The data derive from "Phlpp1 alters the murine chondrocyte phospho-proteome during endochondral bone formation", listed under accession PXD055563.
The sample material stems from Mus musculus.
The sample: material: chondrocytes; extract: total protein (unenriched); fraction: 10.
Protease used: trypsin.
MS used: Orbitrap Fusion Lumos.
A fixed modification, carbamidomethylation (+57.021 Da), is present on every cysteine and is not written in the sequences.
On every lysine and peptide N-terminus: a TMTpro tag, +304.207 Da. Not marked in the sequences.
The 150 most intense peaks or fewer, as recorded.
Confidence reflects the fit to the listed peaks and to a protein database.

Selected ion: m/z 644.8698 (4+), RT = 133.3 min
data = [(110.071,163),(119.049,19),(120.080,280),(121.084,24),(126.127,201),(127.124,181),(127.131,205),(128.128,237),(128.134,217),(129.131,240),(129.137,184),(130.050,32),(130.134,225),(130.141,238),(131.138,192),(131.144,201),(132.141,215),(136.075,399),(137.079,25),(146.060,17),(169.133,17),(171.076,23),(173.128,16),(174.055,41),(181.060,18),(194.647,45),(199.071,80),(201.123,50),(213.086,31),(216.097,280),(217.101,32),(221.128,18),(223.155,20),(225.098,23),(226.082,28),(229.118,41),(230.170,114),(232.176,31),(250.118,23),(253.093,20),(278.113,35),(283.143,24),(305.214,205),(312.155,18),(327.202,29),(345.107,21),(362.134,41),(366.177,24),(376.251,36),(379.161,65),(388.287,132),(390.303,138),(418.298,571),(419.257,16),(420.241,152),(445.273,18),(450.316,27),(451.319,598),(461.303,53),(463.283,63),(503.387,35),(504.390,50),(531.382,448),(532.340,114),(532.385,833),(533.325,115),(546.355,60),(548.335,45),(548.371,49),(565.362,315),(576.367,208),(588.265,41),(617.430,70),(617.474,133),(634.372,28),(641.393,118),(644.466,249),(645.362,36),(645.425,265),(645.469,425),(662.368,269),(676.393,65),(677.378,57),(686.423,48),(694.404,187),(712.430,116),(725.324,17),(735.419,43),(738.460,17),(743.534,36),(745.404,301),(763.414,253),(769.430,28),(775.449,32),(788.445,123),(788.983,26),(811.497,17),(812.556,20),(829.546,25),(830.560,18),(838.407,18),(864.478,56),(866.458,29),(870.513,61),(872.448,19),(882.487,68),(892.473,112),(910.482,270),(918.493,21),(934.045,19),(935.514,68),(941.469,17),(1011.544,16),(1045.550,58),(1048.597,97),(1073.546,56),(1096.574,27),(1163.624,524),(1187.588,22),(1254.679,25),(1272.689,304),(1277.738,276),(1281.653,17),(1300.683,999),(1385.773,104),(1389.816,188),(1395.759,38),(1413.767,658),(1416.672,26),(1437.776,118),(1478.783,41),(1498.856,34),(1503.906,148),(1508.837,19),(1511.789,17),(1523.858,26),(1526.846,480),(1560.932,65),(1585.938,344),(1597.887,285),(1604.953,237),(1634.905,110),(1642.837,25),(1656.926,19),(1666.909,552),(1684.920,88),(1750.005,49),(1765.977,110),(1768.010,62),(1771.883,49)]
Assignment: ASLPDFLDHIIASVVENK (almost certain)
PTMs: only the fixed ones
Calculated mass: 2575.4507 Da
Intensity explained: 50%
Protein's organism: Mus musculus
Measured neutral mass: 2575.450 Da
Order not shown by the fragments: P4-D5
Marked peaks: 451.319 (y1) | 565.362 (y2) | 694.404 (y3) | 376.251 (b1) | 463.283 (b2) | 576.367 (b3) | 788.445 (b5) | 935.514 (b6) | 1048.597 (b7) | 1163.624 (b8) | 1300.683 (b9) | 1413.767 (b10) | 1526.846 (b11) | 1597.887 (b12) | 1684.920 (b13) | 548.335 (y2-17) | 676.393 (y3-18) | 677.378 (y3-17) | 445.273 (b2-18) | 1395.759 (b10-18) | 1508.837 (b11-18) | 1666.909 (b13-18) | 1765.977 (b14-18) | 548.371 (a3) | 1272.689 (a9) | 1385.773 (a10) | 1498.856 (a11) | 1656.926 (a13) | 173.128 (int SL-28) | 201.123 (int SL) | 213.086 (int PD) | 225.098 (int DH-28) | 229.118 (int LD) | 253.093 (int DH) | 366.177 (int LDH) | 588.265 (int PDFLD) | 725.324 (int PDFLDH) | 110.071 (H immonium) | 120.080 (F immonium) | 305.214 (cleaved tag) | 126.127 (tag reporter) | 127.124 (tag reporter) | 127.131 (tag reporter) | 128.128 (tag reporter) | 128.134 (tag reporter) | 129.131 (tag reporter) | 129.137 (tag reporter) | 130.134 (tag reporter) | 130.141 (tag reporter) | 131.138 (tag reporter) | 131.144 (tag reporter) | 132.141 (tag reporter) | 121.084 (F immonium 13C)